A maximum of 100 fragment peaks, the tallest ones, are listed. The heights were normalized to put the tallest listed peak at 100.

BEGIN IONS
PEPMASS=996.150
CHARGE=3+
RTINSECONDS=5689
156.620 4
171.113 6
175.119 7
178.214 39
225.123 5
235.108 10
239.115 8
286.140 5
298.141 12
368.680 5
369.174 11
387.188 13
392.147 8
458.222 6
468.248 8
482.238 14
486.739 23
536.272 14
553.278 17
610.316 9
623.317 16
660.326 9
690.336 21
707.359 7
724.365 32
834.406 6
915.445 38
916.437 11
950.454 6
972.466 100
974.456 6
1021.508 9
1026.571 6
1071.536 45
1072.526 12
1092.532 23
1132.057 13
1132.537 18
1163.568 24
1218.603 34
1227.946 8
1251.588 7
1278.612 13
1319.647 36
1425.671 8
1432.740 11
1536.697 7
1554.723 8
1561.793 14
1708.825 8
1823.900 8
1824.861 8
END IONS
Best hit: AVDTVHTPEAAAN(+0.98)FELTFVGPQHAGSYR
Match confidence: 0.98
Alternatives: -
Modifications: deamidation on N13
Intensity explained: 81%
Bond coverage: 21 of 27
Precursor neutral mass: 2985.428 Da
Fragment matches:
171.11,b2
175.12,y1
239.12,int. HT
286.14,b3
298.14,int. PEA
369.17,b4-H2O
387.19,b4
392.15,int. N(+0.98)FE
458.22,y8++
468.25,b5-H2O
482.24,y4
486.74,y9++
536.27,y10++
553.28,y5
623.32,b6
660.33,y12++
690.34,y6
724.37,b7
834.41,b16++
915.45,y8
950.45,b9
972.47,y9
974.46,y18-H2O++
1021.51,b10
1071.54,y10
1092.53,b11
1132.06,y21++
1163.57,b12
1218.60,y11
1278.61,b13
1319.65,y12
1425.67,b14
1432.74,y13
1536.70,b15-H2O
1554.72,b15
1561.79,y14
1708.83,y15
1823.90,y16

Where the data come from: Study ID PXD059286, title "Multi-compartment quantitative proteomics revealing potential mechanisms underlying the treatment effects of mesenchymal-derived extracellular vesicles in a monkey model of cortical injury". The origin of the sample is Macaca mulatta. Protein digestion was performed with trypsin. Peptides were fragmented with HCD and the spectra were recorded on Orbitrap Fusion Lumos.